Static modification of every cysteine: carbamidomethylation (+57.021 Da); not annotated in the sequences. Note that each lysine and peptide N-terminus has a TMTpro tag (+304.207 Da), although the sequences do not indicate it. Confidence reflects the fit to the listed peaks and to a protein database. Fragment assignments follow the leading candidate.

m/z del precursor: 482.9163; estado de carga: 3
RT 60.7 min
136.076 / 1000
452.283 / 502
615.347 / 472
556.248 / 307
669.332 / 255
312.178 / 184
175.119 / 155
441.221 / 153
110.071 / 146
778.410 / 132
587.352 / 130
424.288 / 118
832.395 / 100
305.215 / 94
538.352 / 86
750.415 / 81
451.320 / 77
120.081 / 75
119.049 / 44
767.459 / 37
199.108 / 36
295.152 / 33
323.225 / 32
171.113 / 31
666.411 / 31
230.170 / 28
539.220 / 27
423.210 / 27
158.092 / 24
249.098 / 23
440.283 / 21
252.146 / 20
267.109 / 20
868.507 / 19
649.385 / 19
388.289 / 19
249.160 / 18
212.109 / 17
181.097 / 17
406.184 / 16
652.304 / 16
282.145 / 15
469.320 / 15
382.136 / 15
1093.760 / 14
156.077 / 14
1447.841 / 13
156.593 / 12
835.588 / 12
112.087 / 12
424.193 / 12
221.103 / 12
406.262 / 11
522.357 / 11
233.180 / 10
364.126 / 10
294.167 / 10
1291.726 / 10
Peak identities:
175.12  y1 +R
312.18  y2 +H
156.59  y2++
441.22  y3 +E
556.25  y4 +D
669.33  y5 +L
832.40  y6 +Y
452.28  b1 +F
615.35  b2 +Y
778.41  b3 +Y
158.09  y1-NH3
294.17  y2-H2O
295.15  y2-NH3
423.21  y3-H2O
424.19  y3-NH3
212.11  y3-H2O++
539.22  y4-NH3
652.30  y5-NH3
424.29  a1
587.35  a2
750.42  a3
249.10  internal EH-H2O
267.11  internal EH
364.13  internal DEH-H2O
382.14  internal DEH
110.07  imm H
112.09  imm R-NH3
120.08  imm F
136.08  imm Y
305.22  intact tag
Possible sequences:
- FYYLDEHR 99%
Mods: only the fixed ones
Molecular formula: C62[13C]7H96N14[15N]2O18
Error: +0.5 ppm
Explained intensity: 86%
Bonds covered: 7 of 7
Protein match: Phosphoinositide phospholipase C (Plch2, A0A8I6GLE1)
Location: 211-218
Protein's organism: Rattus norvegicus
Observed mass: 1445.727 Da
Residues whose order the peaks leave open: none

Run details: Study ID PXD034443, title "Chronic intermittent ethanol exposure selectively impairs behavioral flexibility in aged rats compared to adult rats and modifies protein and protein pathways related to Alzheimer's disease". The sample under study is from Rattus norvegicus. Recorded for this sample: material: hippocampus; time: young adult (8 weeks old at start); tmt mix: ethanol gavage and water gavage rats; fraction: 3. Digestion: trypsin. Instrument of acquisition: Q Exactive HF.